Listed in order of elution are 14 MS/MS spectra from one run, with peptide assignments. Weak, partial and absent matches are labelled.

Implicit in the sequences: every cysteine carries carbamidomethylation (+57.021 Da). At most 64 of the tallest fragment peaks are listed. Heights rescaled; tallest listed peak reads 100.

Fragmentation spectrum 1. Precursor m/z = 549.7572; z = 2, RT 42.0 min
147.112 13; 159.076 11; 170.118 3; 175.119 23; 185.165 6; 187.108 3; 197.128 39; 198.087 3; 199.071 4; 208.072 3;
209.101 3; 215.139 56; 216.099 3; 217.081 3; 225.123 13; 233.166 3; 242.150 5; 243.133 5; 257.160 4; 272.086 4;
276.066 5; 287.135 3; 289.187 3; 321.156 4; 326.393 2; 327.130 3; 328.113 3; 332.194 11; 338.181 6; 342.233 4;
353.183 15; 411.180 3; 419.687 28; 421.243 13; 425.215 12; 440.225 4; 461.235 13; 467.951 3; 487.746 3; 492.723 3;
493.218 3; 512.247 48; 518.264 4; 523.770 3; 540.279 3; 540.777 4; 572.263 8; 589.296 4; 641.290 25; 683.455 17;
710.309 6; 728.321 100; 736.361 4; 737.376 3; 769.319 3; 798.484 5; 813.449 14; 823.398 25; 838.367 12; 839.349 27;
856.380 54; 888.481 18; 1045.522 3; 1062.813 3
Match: EIQSESSYR
Est. probability: 0.99
Runners-up: none found
Precursor error: +0.8 ppm
Matched intensity: 61%
Bond coverage: 7 of 8
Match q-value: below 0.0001
Observed mass: 1097.500 Da
Assignments:
175.119: y1+
338.181: y2+
425.215: y3+
512.247: y4+
641.290: y5+
728.321: y6+
856.380: y7+
243.133: b2+
321.156: y2-NH3+
710.309: y6-H2O+
838.367: y7-H2O+
839.349: y7-NH3+
419.687: y7-H2O++
225.123: b2-H2O+
353.183: b3-H2O+
215.139: a2+
198.087: int QS-H2O
199.071: int SE-H2O
216.099: int QS
217.081: int SE
242.150: int IQ

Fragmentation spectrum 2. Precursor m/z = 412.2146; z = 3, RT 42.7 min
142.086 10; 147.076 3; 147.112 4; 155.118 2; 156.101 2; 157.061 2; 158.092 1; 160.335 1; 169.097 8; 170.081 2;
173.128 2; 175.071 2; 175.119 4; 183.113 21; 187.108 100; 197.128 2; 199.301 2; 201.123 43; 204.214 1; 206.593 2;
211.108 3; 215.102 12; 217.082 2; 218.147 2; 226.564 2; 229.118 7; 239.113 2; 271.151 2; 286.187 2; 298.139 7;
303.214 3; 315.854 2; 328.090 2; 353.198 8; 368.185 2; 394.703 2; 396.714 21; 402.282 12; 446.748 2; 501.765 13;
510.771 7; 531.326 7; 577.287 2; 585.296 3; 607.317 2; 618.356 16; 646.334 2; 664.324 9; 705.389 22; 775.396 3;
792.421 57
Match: DVEVSSSEVRK
Est. probability: 0.99
Runners-up: none found
Precursor error: +1.5 ppm
Matched intensity: 78%
Bond coverage: 8 of 10
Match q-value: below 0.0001
Observed mass: 1233.622 Da
Assignments:
147.112: y1+
303.214: y2+
402.282: y3+
531.326: y4+
618.356: y5+
705.389: y6+
353.198: y6++
792.421: y7+
396.714: y7++
510.771: y9++
215.102: b2+
286.187: y2-NH3+
775.396: y7-NH3+
501.765: y9-H2O++
187.108: a2+
147.076: int SS-CO
157.061: int SS-H2O
175.071: int SS
201.123: int VE-CO
211.108: int VE-H2O
217.082: int SE
229.118: int VE

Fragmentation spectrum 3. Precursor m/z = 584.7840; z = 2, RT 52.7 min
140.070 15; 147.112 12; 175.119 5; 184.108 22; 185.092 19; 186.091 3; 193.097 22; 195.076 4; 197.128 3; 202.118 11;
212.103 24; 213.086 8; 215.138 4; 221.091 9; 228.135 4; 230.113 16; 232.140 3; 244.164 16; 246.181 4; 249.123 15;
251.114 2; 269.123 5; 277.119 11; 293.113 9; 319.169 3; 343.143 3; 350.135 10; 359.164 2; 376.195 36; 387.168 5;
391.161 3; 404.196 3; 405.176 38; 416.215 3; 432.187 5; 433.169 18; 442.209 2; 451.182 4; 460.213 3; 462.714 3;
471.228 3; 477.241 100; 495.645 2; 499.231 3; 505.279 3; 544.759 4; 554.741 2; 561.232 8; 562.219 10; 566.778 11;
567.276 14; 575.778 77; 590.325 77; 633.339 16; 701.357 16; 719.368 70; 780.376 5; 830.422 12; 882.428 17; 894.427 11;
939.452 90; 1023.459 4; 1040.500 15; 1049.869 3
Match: QTGYEITGSGR
Est. probability: 0.99
Runners-up: none found
Precursor error: +1.2 ppm
Matched intensity: 71%
Bond coverage: 10 of 10
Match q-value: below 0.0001
Observed mass: 1167.553 Da
Assignments:
175.119: y1+
232.140: y2+
319.169: y3+
376.195: y4+
477.241: y5+
590.325: y6+
719.368: y7+
882.428: y8+
939.452: y9+
1040.500: y10+
230.113: b2+
359.164: y4-NH3+
460.213: y5-NH3+
701.357: y7-H2O+
212.103: b2-H2O+
213.086: b2-NH3+
269.123: b3-H2O+
432.187: b4-H2O+
433.169: b4-NH3+
561.232: b5-H2O+
562.219: b5-NH3+
202.118: a2+
575.778: precursor-H2O++
193.097: int GY-CO
197.128: int IT-H2O
215.138: int IT
221.091: int GY
293.113: int YE
350.135: int GYE
451.182: int TGYE

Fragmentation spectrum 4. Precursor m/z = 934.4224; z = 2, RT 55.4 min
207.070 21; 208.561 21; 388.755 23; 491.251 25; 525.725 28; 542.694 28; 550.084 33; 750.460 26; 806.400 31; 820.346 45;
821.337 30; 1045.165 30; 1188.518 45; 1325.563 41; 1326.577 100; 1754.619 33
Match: LSENVHYNYAGEQESK
Est. probability: 0.60
Runners-up: something else (0.40)
Observed mass: 1866.830 Da
Assignments:
491.251: y4+
1188.518: y10+
1325.563: y11+

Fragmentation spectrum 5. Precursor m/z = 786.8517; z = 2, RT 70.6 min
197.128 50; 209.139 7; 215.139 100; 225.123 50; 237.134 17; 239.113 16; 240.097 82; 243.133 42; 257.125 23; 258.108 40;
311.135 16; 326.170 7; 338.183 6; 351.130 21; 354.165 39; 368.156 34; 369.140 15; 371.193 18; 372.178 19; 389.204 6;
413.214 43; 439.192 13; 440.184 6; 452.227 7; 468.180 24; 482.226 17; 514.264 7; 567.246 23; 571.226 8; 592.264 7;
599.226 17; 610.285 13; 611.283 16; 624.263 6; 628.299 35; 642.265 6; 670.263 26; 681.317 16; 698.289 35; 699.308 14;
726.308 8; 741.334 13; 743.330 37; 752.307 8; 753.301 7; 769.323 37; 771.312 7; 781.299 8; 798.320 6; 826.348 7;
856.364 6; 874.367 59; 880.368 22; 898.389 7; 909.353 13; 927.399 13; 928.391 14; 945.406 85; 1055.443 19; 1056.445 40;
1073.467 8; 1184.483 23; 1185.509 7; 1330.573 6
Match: ELEQQAMDNTHVGT
Est. probability: 0.99
Runners-up: none found
Precursor error: +0.2 ppm
Matched intensity: 67%
Bond coverage: 9 of 13
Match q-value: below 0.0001
Observed mass: 1571.689 Da
Assignments:
413.214: y4+
514.264: y5+
743.330: y7+
874.367: y8+
1073.467: y10+
1330.573: y12+
243.133: b2+
372.178: b3+
628.299: b5+
945.406: b8+
611.283: y6-NH3+
726.308: y7-NH3+
856.364: y8-H2O+
928.391: y9-NH3+
1055.443: y10-H2O+
1056.445: y10-NH3+
1184.483: y11-NH3+
592.264: y11-H2O++
225.123: b2-H2O+
354.165: b3-H2O+
482.226: b4-H2O+
610.285: b5-H2O+
681.317: b6-H2O+
927.399: b8-H2O+
215.139: a2+
209.139: int HV-CO
237.134: int HV
239.113: int TH
240.097: int EQ-H2O
257.125: int QQ
258.108: int EQ
338.183: int THV
371.193: int LEQ
452.227: int NTHV

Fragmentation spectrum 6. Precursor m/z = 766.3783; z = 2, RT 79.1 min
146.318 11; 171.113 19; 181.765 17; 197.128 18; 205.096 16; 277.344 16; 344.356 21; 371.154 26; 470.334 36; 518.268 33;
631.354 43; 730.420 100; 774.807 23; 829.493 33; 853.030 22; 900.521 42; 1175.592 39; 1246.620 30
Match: TPSADCAVVLTGGAGR
Est. probability: 0.90
Runners-up: none found
Precursor error: -2.6 ppm
Matched intensity: 67%
Bond coverage: 7 of 15
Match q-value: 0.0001
Observed mass: 1530.742 Da
Assignments:
518.268: y6+
631.354: y7+
730.420: y8+
829.493: y9+
900.521: y10+
1175.592: y12+
1246.620: y13+
171.113: a2+
371.154: int PSAD

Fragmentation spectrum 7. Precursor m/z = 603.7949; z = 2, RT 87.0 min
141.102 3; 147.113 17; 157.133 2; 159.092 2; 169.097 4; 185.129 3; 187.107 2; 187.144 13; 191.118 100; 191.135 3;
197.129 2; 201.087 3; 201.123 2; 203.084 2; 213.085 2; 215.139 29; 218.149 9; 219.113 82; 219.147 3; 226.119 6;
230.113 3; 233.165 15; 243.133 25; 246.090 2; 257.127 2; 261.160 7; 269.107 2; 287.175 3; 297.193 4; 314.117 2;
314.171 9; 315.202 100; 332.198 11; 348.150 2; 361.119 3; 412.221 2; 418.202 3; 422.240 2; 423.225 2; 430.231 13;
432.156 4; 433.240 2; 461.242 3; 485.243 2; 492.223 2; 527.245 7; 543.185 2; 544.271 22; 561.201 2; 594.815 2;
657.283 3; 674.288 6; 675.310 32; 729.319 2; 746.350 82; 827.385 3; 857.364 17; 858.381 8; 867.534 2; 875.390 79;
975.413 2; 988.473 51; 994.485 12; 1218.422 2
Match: AFLEAMNDPAK
Est. probability: 0.99
Runners-up: none found
Precursor error: +0.2 ppm
Matched intensity: 85%
Bond coverage: 9 of 10
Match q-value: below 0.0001
Observed mass: 1205.575 Da
Assignments:
147.113: y1+
218.149: y2+
315.202: y3+
430.231: y4+
544.271: y5+
675.310: y6+
746.350: y7+
875.390: y8+
988.473: y9+
219.113: b2+
332.198: b3+
461.242: b4+
201.123: y2-NH3+
297.193: y3-H2O+
412.221: y4-H2O+
527.245: y5-NH3+
729.319: y7-NH3+
191.118: a2+
141.102: int PA-CO
169.097: int PA
201.087: int EA
203.084: int AM
213.085: int DP
215.139: int LE-CO
233.165: int FL-CO
243.133: int LE
246.090: int MN
261.160: int FL
314.171: int LEA
361.119: int MND
432.156: int AMND

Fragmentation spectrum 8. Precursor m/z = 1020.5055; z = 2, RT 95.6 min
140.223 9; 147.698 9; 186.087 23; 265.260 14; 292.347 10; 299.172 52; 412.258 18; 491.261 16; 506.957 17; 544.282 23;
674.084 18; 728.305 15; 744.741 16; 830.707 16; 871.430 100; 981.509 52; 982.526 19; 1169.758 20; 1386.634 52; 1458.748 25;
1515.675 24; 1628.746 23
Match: ANLLLEDQNGTPQEDINR
Est. probability: 0.90
Runners-up: none found
Precursor error: +2.2 ppm
Matched intensity: 51%
Bond coverage: 6 of 17
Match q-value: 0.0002
Observed mass: 2038.996 Da
Assignments:
871.430: y7+
1386.634: y12+
1515.675: y13+
1628.746: y14+
186.087: b2+
299.172: b3+
412.258: b4+

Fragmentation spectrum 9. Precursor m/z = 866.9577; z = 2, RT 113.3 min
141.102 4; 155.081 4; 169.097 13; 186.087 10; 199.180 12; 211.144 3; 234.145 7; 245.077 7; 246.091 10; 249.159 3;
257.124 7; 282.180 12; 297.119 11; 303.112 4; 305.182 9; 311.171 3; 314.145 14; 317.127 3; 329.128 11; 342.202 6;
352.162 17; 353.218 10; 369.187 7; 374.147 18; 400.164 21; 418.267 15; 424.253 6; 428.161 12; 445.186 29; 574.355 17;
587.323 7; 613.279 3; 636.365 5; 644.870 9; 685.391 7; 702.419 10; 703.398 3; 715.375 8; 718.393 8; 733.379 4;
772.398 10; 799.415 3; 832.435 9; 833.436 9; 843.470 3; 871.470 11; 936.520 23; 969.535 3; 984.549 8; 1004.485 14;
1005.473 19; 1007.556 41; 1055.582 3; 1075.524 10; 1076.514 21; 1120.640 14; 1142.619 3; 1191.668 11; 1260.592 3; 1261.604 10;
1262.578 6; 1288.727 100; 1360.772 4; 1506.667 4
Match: AGMNAPAIAAYQGVLASK
Est. probability: 0.99
Runners-up: none found
Precursor error: +1.8 ppm
Matched intensity: 57%
Bond coverage: 11 of 17
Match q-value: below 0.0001
Observed mass: 1731.901 Da
Assignments:
234.145: y2+
305.182: y3+
418.267: y4+
574.355: y6+
702.419: y7+
936.520: y9+
1007.556: y10+
1120.640: y11+
1191.668: y12+
1288.727: y13+
644.870: y13++
374.147: b4+
445.186: b5+
613.279: b7+
685.391: y7-NH3+
636.365: y13-NH3++
428.161: b5-NH3+
141.102: int AP-CO
169.097: int AP
186.087: int NA
246.091: int MN
282.180: int PAI
303.112: int GMN
317.127: int MNA
353.218: int APAI
424.253: int PAIAA
587.323: int PAIAAY

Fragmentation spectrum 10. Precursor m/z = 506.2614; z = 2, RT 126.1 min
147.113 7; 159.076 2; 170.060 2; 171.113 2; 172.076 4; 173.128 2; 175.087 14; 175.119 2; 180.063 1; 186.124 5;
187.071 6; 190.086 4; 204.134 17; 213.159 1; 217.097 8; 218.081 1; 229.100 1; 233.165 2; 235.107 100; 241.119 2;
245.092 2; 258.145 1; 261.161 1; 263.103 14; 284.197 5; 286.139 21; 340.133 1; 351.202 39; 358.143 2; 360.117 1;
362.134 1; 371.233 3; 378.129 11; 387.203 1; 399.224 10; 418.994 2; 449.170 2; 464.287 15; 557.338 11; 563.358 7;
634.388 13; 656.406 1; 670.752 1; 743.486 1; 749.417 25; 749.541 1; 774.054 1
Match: DFDAVIFGK
Est. probability: 0.99
Runners-up: none found
Precursor error: +0.9 ppm
Matched intensity: 82%
Bond coverage: 7 of 8
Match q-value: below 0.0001
Observed mass: 1010.508 Da
Assignments:
147.113: y1+
204.134: y2+
351.202: y3+
464.287: y4+
563.358: y5+
634.388: y6+
749.417: y7+
263.103: b2+
378.129: b3+
449.170: b4+
186.124: y2-H2O+
245.092: b2-H2O+
360.117: b3-H2O+
235.107: a2+
159.076: int DA-CO
171.113: int AV
187.071: int DA
213.159: int VI
233.165: int IF-CO
261.161: int IF
284.197: int AVI
286.139: int DAV
399.224: int DAVI

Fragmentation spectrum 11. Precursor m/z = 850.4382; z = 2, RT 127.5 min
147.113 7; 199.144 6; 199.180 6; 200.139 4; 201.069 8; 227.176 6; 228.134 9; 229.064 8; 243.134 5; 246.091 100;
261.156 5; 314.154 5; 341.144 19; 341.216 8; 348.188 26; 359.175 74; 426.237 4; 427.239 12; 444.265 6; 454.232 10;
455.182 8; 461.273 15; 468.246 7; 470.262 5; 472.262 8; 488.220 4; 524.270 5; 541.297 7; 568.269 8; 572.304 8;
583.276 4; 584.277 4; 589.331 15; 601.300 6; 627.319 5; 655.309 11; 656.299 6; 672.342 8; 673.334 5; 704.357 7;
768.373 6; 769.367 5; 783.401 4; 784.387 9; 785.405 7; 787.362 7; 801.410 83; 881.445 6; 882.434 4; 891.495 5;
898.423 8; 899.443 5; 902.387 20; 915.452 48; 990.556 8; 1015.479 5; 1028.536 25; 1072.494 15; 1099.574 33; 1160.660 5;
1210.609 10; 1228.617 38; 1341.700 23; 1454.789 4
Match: MNLLEALNPDQISNK
Est. probability: 0.99
Runners-up: none found
Precursor error: +0.5 ppm
Matched intensity: 78%
Bond coverage: 13 of 14
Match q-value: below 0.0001
Observed mass: 1698.862 Da
Assignments:
147.113: y1+
261.156: y2+
348.188: y3+
461.273: y4+
589.331: y5+
704.357: y6+
801.410: y7+
915.452: y8+
1028.536: y9+
1099.574: y10+
1228.617: y11+
1341.700: y12+
1454.789: y13+
246.091: b2+
359.175: b3+
472.262: b4+
601.300: b5+
672.342: b6+
572.304: y5-NH3+
783.401: y7-H2O+
784.387: y7-NH3+
898.423: y8-NH3+
1210.609: y11-H2O+
229.064: b2-NH3+
584.277: b5-NH3+
655.309: b6-NH3+
882.434: b8-NH3+
444.265: a4+
199.180: int LL-CO
200.139: int NL-CO
227.176: int LL
228.134: int NL
243.134: int LE
341.144: int PDQ
341.216: int NLL
454.232: int PDQI
470.262: int NLLE
Probably co-isolated: ISFNAGETNASTSSLGIDGFDFSSK [z=3] - y4+ 468.246, y5+ 583.276, y7+ 787.362, y8+ 902.387, y9+ 1015.479, y10+ 1072.494

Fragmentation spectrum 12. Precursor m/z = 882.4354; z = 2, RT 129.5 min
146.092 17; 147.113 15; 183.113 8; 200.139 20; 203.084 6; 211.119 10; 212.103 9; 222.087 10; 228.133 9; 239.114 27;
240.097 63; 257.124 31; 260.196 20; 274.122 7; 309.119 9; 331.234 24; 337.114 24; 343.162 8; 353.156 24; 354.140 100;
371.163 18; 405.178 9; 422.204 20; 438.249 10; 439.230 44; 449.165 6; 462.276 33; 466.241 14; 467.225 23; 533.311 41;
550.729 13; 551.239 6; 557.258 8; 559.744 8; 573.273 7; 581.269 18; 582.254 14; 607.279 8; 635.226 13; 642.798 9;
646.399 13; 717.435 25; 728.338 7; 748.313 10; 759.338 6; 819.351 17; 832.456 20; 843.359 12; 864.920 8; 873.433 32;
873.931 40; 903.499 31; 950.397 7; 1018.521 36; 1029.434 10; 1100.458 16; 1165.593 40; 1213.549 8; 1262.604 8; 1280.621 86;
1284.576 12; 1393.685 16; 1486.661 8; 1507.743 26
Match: QQNIDFDADALAMALK
Est. probability: 0.99
Runners-up: none found
Precursor error: +0.1 ppm
Matched intensity: 77%
Bond coverage: 14 of 15
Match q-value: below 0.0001
Observed mass: 1762.856 Da
Assignments:
147.113: y1+
260.196: y2+
331.234: y3+
462.276: y4+
533.311: y5+
646.399: y6+
717.435: y7+
832.456: y8+
903.499: y9+
1018.521: y10+
1165.593: y11+
1280.621: y12+
1393.685: y13+
1507.743: y14+
257.124: b2+
371.163: b3+
1262.604: y12-H2O+
239.114: b2-H2O+
240.097: b2-NH3+
353.156: b3-H2O+
354.140: b3-NH3+
466.241: b4-H2O+
467.225: b4-NH3+
581.269: b5-H2O+
582.254: b5-NH3+
728.338: b6-H2O+
843.359: b7-H2O+
1029.434: b9-H2O+
1100.458: b10-H2O+
1213.549: b11-H2O+
1284.576: b12-H2O+
1486.661: b14-H2O+
873.433: precursor-H2O++
873.931: precursor-NH3++
200.139: int NI-CO
203.084: int AM
228.133: int NI
274.122: int AMA
343.162: int NID
449.165: int DFDA

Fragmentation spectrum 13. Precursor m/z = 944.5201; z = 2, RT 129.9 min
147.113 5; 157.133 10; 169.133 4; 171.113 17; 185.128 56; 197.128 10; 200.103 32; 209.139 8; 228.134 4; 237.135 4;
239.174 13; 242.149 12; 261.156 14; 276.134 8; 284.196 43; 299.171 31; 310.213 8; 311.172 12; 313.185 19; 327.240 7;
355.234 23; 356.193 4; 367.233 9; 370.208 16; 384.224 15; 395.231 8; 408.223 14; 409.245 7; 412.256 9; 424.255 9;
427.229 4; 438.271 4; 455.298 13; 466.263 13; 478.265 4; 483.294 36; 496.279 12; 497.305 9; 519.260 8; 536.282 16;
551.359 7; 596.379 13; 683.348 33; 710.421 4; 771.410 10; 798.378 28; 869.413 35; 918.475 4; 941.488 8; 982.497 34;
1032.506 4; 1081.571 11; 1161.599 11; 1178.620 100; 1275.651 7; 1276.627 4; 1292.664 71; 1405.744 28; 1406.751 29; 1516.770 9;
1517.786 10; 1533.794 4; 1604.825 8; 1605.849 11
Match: IAVAQINPVLADFQFNK
Est. probability: 0.99
Runners-up: none found
Precursor error: +0.1 ppm
Matched intensity: 87%
Bond coverage: 15 of 16
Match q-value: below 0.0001
Observed mass: 1887.026 Da
Assignments:
147.113: y1+
261.156: y2+
408.223: y3+
536.282: y4+
683.348: y5+
798.378: y6+
869.413: y7+
982.497: y8+
1081.571: y9+
1178.620: y10+
1292.664: y11+
1405.744: y12+
1533.794: y13+
1604.825: y14+
185.128: b2+
284.196: b3+
355.234: b4+
483.294: b5+
596.379: b6+
710.421: b7+
519.260: y4-NH3+
1161.599: y10-NH3+
1275.651: y11-NH3+
1516.770: y13-NH3+
466.263: b5-NH3+
157.133: a2+
327.240: a4+
455.298: a5+
169.133: int PV-CO
171.113: int AV
197.128: int PV
200.103: int AQ
228.134: int IN
242.149: int QI
276.134: int FQ
299.171: int VAQ
310.213: int PVL
311.172: int NPV
313.185: int AQI
356.193: int QIN
370.208: int AVAQ
412.256: int VAQI
424.255: int INPV
427.229: int AQIN
496.279: int PVLAD
1406.751: y12+ iso1
1517.786: y13-NH3+ iso1

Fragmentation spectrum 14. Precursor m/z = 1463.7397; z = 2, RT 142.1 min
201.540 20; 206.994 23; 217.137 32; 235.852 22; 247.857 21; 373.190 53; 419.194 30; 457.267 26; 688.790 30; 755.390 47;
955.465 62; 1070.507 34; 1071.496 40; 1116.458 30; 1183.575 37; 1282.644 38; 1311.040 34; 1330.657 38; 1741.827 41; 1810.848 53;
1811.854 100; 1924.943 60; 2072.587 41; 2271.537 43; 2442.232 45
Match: MLQLPSYAVLAQEEAVLDAEAFYQAR
Est. probability: 0.90
Runners-up: none found
Precursor error: +2.3 ppm
Matched intensity: 45%
Bond coverage: 6 of 25
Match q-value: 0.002
Observed mass: 2925.465 Da
Assignments:
755.390: y6+
955.465: y8+
1183.575: y10+
1282.644: y11+
1810.848: y16+
373.190: b3+
217.137: a2+
419.194: int PSYA
1811.854: y16+ iso1

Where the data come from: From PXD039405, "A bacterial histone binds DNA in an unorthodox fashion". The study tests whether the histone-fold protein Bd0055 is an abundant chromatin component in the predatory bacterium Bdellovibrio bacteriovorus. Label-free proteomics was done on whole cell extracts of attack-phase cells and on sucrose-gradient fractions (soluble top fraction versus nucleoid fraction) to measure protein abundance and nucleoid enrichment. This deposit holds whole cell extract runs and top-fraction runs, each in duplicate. Recorded for this sample: organism: Bdellovibrio bacteriovorus; material: cells; extract: whole cell extract; method: Q Exactive, HCD, 120 min gradient. The protease used was trypsin. How were the ions fragmented? By HCD.